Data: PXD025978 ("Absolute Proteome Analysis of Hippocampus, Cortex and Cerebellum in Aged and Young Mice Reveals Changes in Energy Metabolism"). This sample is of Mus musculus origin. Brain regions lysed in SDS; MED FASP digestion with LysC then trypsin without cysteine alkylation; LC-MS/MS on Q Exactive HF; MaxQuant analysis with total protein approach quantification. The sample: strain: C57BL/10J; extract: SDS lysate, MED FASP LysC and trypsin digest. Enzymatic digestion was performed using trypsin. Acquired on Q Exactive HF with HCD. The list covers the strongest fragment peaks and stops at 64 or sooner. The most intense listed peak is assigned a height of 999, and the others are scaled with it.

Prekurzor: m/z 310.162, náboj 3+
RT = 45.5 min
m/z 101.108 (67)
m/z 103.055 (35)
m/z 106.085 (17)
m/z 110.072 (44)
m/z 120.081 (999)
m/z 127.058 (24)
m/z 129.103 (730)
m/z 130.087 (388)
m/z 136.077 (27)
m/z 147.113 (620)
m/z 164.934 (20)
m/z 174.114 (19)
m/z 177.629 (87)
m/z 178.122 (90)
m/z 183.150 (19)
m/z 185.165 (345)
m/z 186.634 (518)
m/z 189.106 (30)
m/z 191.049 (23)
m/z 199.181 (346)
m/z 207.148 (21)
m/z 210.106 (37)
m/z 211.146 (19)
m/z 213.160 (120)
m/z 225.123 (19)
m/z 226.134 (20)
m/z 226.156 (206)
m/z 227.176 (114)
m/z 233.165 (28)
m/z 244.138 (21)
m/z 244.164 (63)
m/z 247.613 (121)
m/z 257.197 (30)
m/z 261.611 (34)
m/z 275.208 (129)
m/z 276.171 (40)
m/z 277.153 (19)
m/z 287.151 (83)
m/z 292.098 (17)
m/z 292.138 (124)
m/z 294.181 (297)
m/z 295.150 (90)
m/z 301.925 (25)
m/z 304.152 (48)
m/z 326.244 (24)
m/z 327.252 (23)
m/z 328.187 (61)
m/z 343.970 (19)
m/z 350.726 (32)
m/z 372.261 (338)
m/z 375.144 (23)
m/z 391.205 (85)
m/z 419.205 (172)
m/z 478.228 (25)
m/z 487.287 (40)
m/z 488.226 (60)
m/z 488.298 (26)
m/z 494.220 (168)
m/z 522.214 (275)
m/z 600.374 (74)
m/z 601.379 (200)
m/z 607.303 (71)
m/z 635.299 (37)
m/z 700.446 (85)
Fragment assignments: 147.113 y1 +K; 294.181 y2 +F; 391.205 y6++; 419.205 b3 +FRD; 210.106 b3++; 522.214 b4 +C; 261.611 b4++; 635.299 b5 +L; 129.103 y1-H2O; 130.087 y1-NH3; 276.171 y2-H2O; 277.153 y2-NH3; 304.152 y5-H2O++; 287.151 b2-NH3; 494.220 a4; 607.303 a5; 375.144 internal RDC; 488.226 internal RDCL; 101.108 imm. K; 120.081 imm. F
Peptide matches:
  FRDCLFK (confidence 0.99)
Mods: none
Molecular formula: C43H65N11O10S
Monoisotopic mass: 927.4637 Da
Backbone bonds with an ion: 5 of 6
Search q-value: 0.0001
Precursor neutral mass: 927.464 Da
Probably mixed in: LIVLDPKK, 3+, precursor 309.21. Ions: 227.176 b2; 275.208 y2; 326.244 b3; 372.261 y3; 487.287 y4; 600.374 y5